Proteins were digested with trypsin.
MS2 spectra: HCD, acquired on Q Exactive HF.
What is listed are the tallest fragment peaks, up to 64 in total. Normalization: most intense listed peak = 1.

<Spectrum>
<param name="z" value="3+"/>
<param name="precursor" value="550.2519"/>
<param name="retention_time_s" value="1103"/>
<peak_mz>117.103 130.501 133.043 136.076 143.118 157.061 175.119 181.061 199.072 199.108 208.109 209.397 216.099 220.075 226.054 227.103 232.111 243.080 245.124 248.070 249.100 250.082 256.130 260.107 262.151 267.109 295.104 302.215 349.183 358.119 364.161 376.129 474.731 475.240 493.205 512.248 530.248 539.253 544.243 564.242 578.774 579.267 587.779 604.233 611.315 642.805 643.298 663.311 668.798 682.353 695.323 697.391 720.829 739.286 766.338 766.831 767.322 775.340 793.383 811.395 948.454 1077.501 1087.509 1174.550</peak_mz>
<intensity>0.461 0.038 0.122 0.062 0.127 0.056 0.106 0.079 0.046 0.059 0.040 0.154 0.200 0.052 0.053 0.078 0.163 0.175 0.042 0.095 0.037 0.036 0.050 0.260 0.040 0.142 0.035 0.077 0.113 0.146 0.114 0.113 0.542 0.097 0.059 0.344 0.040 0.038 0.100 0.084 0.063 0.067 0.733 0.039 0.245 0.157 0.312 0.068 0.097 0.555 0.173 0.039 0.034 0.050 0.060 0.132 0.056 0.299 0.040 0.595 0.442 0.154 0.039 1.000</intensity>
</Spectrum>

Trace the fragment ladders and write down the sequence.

Neutral mass 1647.734 Da (precursor m/z 550.2519, 3+).

y series, C-terminal residue first, counted from water plus a proton (19.018):
y1 175.119: +156.101 = R
y2 262.151: +87.032 = S
y3 349.183: +87.032 = S
y4 512.248: +163.065 = Y
y5 611.315: +99.067 = V
y6 682.353: +71.038 = A
y7 811.395: +129.042 = E
y8 948.454: +137.059 = H
y9 1077.501: +129.047 = E
y10 1174.550: +97.049 = P
From the last y ion up to MH+: 474.19 = a stretch that the mass alone does not identify

These singly charged ions give only part of the sequence: <gap 474.19>PEHEAVYSSR.

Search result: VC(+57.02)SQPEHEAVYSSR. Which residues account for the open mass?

VC(+57.02)SQ accounts for the 474.19 gap (calc. 474.190).
Total: 1647.731 Da calculated, 1647.734 Da from the precursor.

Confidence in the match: almost certain, 99%
Marked peaks:
133.043  imm C(cam)
136.076  imm Y
175.119  y1
199.108  int PE-CO
216.099  int SQ
220.075  int C(+57.02)S-CO
227.103  int PE
232.111  a2
245.124  y2-NH3
248.070  int C(+57.02)S
249.100  int EH-H2O
260.107  b2
262.151  y2
267.109  int EH
349.183  y3
358.119  int C(+57.02)SQ-H2O
364.161  int PEH
376.129  int C(+57.02)SQ
474.731  y8++
493.205  int PEHE
512.248  y4
530.248  y9-H2O++
539.253  y9++
544.243  precursor-H2O+++
564.242  int PEHEA
578.774  y10-H2O++
579.267  y10-NH3++
587.779  y10++
611.315  y5
642.805  y11-H2O++
643.298  y11-NH3++
663.311  int PEHEAV
682.353  y6
695.323  y12++
766.338  y13-H2O++
766.831  y13-NH3++
775.340  y13++
793.383  y7-H2O
811.395  y7
948.454  y8
1077.501  y9
1174.550  y10